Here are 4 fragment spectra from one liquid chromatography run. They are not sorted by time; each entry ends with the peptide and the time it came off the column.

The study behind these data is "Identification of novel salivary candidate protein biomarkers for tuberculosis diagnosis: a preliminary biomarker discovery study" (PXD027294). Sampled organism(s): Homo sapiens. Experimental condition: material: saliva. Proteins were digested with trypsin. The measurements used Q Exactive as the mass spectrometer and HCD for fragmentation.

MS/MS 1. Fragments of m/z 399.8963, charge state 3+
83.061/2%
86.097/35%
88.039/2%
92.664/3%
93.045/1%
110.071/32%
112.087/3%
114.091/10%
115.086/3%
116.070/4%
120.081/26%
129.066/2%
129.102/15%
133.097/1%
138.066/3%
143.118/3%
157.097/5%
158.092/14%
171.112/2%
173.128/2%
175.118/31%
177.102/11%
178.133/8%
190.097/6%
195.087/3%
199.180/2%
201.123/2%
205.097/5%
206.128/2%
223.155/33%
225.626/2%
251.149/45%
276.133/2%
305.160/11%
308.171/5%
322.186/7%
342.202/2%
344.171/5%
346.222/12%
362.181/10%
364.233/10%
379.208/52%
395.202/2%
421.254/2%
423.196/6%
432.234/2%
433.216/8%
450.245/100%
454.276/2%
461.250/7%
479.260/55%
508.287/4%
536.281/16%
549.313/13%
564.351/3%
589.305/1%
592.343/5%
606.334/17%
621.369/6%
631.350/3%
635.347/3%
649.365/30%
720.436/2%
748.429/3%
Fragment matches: 86.10: Imm-L/I, 88.04: Imm-D, 110.07: Imm-H, 112.09: Imm-R-NH3, 120.08: Imm-F, 129.07: internal AG, 129.10: internal GV-CO, 143.12: internal IG-CO, 157.10: internal GV, 158.09: y1-NH3, 171.11: internal IG, 175.12: y1, 177.10: internal GF-CO, 205.10: internal GF, 223.16: a2, 225.63: y4++, 251.15: b2, 276.13: internal AGF, 305.16: y2-NH3, 322.19: y2, 342.20: internal LID, 346.22: b3-H2O, 362.18: y3-NH3, 364.23: b3, 379.21: y3, 432.23: y4-H2O, 433.22: y4-NH3, 450.25: y4, 461.25: b4-H2O, 479.26: b4, 549.31: y5, 564.35: a5, 589.31: y6-NH3, 592.34: b5, 606.33: y6, 621.37: a6, 631.35: b6-H2O, 649.37: b6, 720.44: a7, 748.43: b7
Match: HLIDIGVAGFR
P(correct): 99%
Competing matches: none
RT (min): 58.1

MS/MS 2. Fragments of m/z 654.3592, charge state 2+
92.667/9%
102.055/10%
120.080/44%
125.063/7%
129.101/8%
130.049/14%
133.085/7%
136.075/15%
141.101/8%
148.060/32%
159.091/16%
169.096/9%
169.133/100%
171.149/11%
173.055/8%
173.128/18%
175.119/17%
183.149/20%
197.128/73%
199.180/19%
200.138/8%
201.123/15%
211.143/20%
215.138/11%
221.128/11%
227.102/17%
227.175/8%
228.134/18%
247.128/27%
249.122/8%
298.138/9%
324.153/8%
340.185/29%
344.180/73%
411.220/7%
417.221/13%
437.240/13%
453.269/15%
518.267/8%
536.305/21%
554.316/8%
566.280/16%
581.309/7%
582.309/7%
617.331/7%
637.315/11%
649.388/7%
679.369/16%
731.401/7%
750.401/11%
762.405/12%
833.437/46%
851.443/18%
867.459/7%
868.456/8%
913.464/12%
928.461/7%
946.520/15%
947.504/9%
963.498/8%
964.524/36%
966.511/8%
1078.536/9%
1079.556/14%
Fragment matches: 102.06: Imm-E, 130.05: y1-H2O, 141.10: a2, 148.06: y1, 169.10: b2, 247.13: y2, 298.14: b3, 324.15: internal PEP, 340.19: internal EPL, 344.18: y3, 437.24: internal PEPL, 453.27: internal PLEL, 554.32: internal PLELT, 566.28: internal PEPLE, 637.32: b6, 750.40: b7, 833.44: b8-H2O, 851.44: b8, 946.52: b9-H2O, 964.52: b9
Match: APEPLELTLPVE
P(correct): 99%
Competing matches: none
RT (min): 75.2

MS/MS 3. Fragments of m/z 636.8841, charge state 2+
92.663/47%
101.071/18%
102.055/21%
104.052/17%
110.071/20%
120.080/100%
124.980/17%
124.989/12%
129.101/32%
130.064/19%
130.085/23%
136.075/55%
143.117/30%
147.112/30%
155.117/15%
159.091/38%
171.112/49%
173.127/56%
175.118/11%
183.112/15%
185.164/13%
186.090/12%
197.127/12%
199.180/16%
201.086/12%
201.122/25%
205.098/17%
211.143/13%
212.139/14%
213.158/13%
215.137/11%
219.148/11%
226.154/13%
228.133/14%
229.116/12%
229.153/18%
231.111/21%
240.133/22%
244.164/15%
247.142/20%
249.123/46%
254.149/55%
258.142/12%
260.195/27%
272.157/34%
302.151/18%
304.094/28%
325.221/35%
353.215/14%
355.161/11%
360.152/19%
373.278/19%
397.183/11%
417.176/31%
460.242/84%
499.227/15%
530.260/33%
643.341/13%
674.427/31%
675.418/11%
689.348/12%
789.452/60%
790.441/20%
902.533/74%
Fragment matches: 104.05: Imm-M, 129.10: y1-H2O, 130.09: y1-NH3, 143.12: a2, 147.11: y1, 171.11: b2, 240.13: internal GTV-H2O, 244.16: a3, 254.15: b3-H2O, 258.14: internal GTV, 260.20: y2, 272.16: b3, 302.15: internal GML, 304.09: internal DGM, 353.22: b4-H2O, 373.28: y3, 417.18: internal IDGM, 674.43: y6, 789.45: y7, 902.53: y8
Match: LGTVIDGMLLLK
P(correct): 99%
Competing matches: none
RT (min): 74.0

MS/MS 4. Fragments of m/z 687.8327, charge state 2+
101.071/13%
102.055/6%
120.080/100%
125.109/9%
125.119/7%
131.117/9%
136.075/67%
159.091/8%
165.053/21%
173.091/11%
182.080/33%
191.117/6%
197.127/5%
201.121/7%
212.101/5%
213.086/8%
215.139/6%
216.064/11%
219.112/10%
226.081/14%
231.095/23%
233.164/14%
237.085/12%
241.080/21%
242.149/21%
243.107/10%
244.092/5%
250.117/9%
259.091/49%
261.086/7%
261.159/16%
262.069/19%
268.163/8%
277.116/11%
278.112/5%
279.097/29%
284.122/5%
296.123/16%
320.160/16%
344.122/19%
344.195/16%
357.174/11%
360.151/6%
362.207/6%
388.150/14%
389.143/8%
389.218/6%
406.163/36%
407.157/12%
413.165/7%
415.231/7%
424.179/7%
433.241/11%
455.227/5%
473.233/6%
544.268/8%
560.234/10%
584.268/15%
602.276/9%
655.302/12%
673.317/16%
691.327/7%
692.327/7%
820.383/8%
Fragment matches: 101.07: Imm-Q, 102.06: a1, 120.08: Imm-F, 136.08: Imm-Y, 173.09: internal TA, 182.08: y1, 191.12: internal AF-CO, 197.13: internal LT-H2O, 215.14: internal LT, 219.11: internal AF, 231.10: a2, 233.16: internal FL-CO, 241.08: b2-H2O, 242.15: internal LQ, 243.11: internal QN, 259.09: b2, 261.16: internal FL, 277.12: internal EF, 278.11: y2-H2O, 279.10: y2-NH3, 296.12: y2, 320.16: internal TAF, 344.20: internal FLT-H2O, 362.21: internal FLT, 388.15: b3-H2O, 389.22: internal FLQ, 406.16: b3, 407.16: y3-NH3, 424.18: y3, 433.24: internal FLTA, 602.28: b5-H2O, 673.32: b6-H2O, 691.33: b6, 820.38: b7-H2O
Match: EEFLTAFLQNY
P(correct): 99%
Competing matches: none
RT (min): 81.5